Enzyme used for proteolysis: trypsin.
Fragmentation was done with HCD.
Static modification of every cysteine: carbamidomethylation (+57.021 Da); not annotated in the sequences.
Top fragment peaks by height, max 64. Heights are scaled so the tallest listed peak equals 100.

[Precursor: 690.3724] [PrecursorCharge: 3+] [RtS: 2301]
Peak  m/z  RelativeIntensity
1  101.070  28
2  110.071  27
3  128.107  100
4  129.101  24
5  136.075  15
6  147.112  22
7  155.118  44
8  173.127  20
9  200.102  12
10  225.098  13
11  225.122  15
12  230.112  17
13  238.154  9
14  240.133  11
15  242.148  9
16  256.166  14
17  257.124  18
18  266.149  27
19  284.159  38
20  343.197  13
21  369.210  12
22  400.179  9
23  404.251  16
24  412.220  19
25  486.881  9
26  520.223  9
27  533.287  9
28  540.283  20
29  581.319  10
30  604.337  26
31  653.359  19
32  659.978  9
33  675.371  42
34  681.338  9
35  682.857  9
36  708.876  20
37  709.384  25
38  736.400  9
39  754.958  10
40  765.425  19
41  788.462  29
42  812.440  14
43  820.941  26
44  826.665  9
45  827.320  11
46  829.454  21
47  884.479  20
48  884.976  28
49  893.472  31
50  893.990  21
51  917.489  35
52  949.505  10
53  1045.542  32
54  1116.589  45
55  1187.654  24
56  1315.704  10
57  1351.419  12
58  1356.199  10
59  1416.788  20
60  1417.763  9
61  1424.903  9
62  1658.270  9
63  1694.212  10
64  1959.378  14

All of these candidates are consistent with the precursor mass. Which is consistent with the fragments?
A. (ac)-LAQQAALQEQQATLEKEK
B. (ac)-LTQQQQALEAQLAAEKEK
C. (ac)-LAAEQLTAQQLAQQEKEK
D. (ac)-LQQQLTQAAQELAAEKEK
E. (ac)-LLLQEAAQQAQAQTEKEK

Select D ((ac)-LQQQLTQAAQELAAEKEK). Matching b and y ions: 3 for A, 7 for B, 3 for C, 18 for D and 3 for E.

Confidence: 0.90
Peak assignments: imm. Q 101.070, a1 128.107, y1-H2O 129.101, y1 147.112, internal QA 200.102, internal TQ 230.112, internal QL 242.148, a2 256.166, internal QQ 257.124, b2-H2O 266.149, b2 284.159, internal QLT 343.197, y3 404.251, b3 412.220, y4 533.287, b4 540.283, y5 604.337, b5 653.359, y6 675.371, y13++ 708.876, y13++ isotope 709.384, b6-H2O 736.400, y14++ 765.425, y7 788.462, y15-NH3++ 820.941, y15++ 829.454, y16-H2O++ 884.479, y16-H2O++ isotope 884.976, y16++ 893.472, y8 917.489, y9 1045.542, y10 1116.589, y12 1315.704